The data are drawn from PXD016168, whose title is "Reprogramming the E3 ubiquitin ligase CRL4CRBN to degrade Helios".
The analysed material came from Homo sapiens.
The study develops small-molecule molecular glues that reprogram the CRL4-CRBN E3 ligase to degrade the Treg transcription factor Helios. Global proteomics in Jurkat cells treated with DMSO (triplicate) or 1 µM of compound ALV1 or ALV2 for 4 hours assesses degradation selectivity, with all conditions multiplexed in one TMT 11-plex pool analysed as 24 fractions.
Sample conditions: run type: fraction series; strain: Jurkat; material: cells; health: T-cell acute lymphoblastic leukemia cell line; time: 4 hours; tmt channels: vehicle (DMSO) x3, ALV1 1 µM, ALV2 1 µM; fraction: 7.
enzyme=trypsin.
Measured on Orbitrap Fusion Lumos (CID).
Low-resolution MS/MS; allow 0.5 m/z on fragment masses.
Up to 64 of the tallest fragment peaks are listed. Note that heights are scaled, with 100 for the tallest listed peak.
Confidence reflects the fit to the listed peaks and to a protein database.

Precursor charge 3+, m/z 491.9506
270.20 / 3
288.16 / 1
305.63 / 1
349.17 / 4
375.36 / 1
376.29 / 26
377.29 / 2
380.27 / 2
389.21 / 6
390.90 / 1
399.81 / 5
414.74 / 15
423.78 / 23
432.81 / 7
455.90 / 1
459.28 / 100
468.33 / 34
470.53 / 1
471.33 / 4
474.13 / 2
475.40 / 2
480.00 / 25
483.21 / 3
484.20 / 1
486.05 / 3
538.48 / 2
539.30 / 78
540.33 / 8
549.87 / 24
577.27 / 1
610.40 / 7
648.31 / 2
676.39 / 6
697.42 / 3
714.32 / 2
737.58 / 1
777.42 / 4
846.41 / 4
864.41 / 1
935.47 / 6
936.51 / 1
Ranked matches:
* (+229.16)-EAFVTSAYK(+229.16), 99%
Formula: C63[13C]8H110N12[15N]2O19
Error: +1.3 ppm
Explained intensity: 78%
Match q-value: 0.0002
Taxon: Homo sapiens
Observed mass: 1472.830 Da
Order not fixed by the main ion series: E1-F3
Ions assigned: 270.20 y2++ | 349.17 y4++ | 376.29 y1+ | 377.29 y1+ M+1 | 389.21 b5++ | 399.81 y5++ | 423.78 b6-H2O++ | 432.81 b6++ | 459.28 b7-H2O++ | 468.33 b7++ | 486.05 parent-H2O+++ | 539.30 y2+ | 540.33 y2+ M+1 | 577.27 b3+ | 610.40 y3+ | 676.39 b4+ | 697.42 y4+ | 777.42 b5+ | 846.41 b6-H2O+ | 935.47 b7+ | 936.51 b7+ M+1